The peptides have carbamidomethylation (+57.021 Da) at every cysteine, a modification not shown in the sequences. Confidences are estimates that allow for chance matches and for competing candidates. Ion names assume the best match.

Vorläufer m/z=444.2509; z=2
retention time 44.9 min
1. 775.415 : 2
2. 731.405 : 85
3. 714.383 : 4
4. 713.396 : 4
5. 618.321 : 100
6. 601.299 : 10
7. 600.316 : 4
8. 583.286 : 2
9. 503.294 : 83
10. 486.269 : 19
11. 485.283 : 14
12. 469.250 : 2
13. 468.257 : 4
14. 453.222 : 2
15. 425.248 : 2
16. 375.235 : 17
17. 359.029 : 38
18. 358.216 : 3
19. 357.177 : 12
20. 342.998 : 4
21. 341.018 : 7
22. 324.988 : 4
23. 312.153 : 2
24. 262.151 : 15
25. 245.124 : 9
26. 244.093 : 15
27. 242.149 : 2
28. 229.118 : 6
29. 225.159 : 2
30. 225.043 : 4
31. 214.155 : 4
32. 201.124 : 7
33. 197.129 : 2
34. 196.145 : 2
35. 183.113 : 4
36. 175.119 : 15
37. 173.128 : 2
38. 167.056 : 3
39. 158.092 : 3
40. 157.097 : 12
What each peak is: 618.321 is y5, 731.405 is y6, 503.294 is y4, 486.269 is y4-NH3, 375.235 is y3, 262.151 is y2, 244.093 is int. DQ, 175.119 is y1, 485.283 is y4-H2O, 157.097 is b2, 357.177 is int. LDQ, 601.299 is y5-NH3, 245.124 is y2-NH3, 201.124 is int. IS, 229.118 is int. LD, 183.113 is int. IS-H2O, 714.383 is y6-NH3, 214.155 is int. QI-CO, 600.316 is y5-H2O, 158.092 is y1-NH3, 173.128 is int. IS-CO, 242.149 is int. QI
Shortlist: {"GVLDQISR": "99%"}
Elemental formula: C37H66N12O13
Backbone bonds with an ion: 6 of 7
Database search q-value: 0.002
Observed mass: 886.487 Da
Residues whose order the peaks leave open: G1-V2

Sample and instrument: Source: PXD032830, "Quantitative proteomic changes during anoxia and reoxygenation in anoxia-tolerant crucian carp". Experimental condition: organism: Carassius carassius. Enzyme used for proteolysis: trypsin. Acquisition was done on Q Exactive.